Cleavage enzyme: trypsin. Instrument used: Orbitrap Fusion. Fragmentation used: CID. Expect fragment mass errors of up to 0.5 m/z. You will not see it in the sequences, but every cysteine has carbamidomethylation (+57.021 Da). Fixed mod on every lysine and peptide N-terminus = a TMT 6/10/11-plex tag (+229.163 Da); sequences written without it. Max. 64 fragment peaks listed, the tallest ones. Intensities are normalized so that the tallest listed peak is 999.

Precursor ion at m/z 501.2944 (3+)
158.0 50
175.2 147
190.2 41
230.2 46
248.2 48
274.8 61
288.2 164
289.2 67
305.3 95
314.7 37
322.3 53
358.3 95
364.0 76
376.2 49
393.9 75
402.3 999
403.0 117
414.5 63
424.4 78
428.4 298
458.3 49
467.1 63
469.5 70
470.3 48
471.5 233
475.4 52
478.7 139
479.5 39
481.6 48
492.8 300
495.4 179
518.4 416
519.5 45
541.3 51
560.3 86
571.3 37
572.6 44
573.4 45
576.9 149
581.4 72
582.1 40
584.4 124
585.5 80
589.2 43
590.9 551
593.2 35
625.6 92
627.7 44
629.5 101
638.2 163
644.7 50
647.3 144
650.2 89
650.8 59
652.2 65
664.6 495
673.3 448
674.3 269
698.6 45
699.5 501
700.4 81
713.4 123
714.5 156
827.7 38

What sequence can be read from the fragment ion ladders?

A precursor at m/z 501.2944 with charge 3+ means a neutral mass of 1500.861 Da.

y series, reading in from the C-terminus, initial value water plus a proton (19.018):
y1 175.2: +156.2 = R
y2 322.3: +147.1 = F
y4 518.4: +196.1 = a gap (could be P + V, in either order)
y5 647.3: +128.9 = E
What is left from the last y ion to MH+: 854.6 = residues not identified by this step

The b ions, taken from the N-terminus, build up from a proton (1.007):
b1 358.3: +357.3 = Q with the terminal +229.16
b2 471.5: +113.2 = L/I
b3 584.4: +112.9 = L/I
b4 699.5: +115.1 = D

Across the two ladders, b 699.5 to the complement of y 647.3: 156.1 = R

What the steps support is QLLDRE[196.1]FR; they leave the rest open. L is written for L/I.

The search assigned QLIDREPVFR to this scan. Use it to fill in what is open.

196.1 Da is PV, whose residues add up to 196.121.
The peptide's calculated mass is 1500.862 Da.

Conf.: high
Annotated peaks: 175.2 [y1 +R]; 322.3 [y2 +F]; 518.4 [y4 +PV]; 647.3 [y5 +E]; 402.3 [y6^2+ +R]; 358.3 [b1 +Q]; 471.5 [b2 +L]; 584.4 [b3 +I]; 699.5 [b4 +D]; 428.4 [b5^2+ +R]; 492.8 [b6^2+ +E]; 541.3 [b7^2+ +P]; 590.9 [b8^2+ +V]; 664.6 [b9^2+ +F]; 305.3 [y2-NH3]; 495.4 [parent-H2O^3+]; 519.5 [y4 iso1]; 700.4 [b4 iso1]